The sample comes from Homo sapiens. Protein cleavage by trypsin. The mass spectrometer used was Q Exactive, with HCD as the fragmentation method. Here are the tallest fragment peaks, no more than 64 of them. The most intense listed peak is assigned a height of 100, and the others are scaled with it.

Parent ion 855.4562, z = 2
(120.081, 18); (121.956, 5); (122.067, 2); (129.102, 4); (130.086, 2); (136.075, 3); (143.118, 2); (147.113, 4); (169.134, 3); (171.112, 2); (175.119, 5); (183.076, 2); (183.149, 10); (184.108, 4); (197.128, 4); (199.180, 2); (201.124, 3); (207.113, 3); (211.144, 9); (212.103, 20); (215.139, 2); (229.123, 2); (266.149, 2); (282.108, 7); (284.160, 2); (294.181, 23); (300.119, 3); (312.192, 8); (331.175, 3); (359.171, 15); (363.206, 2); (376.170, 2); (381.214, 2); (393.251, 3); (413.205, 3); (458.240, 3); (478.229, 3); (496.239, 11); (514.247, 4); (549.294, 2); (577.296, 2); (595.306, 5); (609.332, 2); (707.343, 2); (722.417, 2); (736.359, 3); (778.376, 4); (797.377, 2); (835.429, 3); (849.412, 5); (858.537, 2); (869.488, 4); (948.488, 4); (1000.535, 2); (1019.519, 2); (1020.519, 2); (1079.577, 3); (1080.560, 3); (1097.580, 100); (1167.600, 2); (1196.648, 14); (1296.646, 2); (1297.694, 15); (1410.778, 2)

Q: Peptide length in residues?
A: A total of 15 residues.

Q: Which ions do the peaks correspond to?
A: 175.119 (y1 +R), 609.332 (y5), 722.417 (y6 +L), 869.488 (y7 +F), 1000.535 (y8 +M), 1097.580 (y9 +P), 549.294 (y9(2+)), 1196.648 (y10 +V), 1297.694 (y11 +T), 1410.778 (y12 +L), 300.119 (b3 +N[Deamidated]SP), 413.205 (b4 +L), 514.247 (b5 +T), 1079.577 (y9-H2O), 1080.560 (y9-NH3), 282.108 (b3-H2O), 496.239 (b5-H2O), 595.306 (b6-H2O), 169.134 (VP-CO internal), 183.149 (PL-CO internal), 197.128 (VP internal), 201.124 (TV internal), 211.144 (PL internal), 215.139 (LT internal), 294.181 (PLT-H2O internal), 312.192 (PLT internal), 376.170 (PMF internal), 120.081 (imm F)

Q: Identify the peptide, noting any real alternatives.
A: N[Deamidated]SPLTVPMFLSLFSR
Confidence in the match: 98%

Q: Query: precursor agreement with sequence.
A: Calculation gives m/z 855.4502, hence an error of +7.0 ppm.

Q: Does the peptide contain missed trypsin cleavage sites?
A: No missed sites.

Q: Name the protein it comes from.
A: Myb-binding protein 1A (MYBBP1A, Q9BQG0), residues 990 to 1004.